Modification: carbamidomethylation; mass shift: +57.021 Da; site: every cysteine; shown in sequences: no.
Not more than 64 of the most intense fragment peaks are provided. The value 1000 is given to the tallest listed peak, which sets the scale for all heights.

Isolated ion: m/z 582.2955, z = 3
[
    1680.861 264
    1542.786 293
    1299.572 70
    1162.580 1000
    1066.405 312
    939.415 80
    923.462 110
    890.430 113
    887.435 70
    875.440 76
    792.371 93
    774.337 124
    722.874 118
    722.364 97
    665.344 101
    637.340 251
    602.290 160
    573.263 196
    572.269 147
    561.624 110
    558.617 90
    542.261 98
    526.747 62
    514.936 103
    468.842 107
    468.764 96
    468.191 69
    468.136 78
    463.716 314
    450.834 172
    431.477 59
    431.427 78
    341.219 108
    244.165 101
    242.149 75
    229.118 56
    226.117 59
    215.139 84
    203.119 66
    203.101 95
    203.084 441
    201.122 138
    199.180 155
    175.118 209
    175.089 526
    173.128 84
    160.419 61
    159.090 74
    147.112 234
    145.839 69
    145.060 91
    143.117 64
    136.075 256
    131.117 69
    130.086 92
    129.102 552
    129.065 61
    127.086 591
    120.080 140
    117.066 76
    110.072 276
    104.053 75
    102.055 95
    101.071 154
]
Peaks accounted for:
147.112	y1 +K
244.165	y2 +P
341.219	y3 +P
602.290	y5 +M(ox)N
665.344	y11^2
722.364	y12^2 +N
1542.786	y13 +V
514.936	y13^3
558.617	y14^3 +M
203.084	b2 +AM
774.337	b7
887.435	b8 +I
129.102	y1-H2O
130.086	y1-NH3
175.089	a2
101.071	Q immonium
104.053	M immonium
Candidate: AMVNKDDIQKM(ox)NPPK, secure
Calculated monoisotopic mass: 1743.8648 Da; Precursor mass error: -0.1 ppm; Bonds covered: 10 of 14; Protein match: Myosin-10 (MYH10, P35580); Organism: Homo sapiens; Residues whose order the peaks leave open: K5-D7, Q9-K10, M11-N12

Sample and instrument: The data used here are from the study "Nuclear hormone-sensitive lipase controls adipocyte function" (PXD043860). Sample origin: Homo sapiens. Proteolytic enzyme: trypsin. Spectrometer: Q Exactive. Charge deconvolution was applied to those fragments whose charge was readable.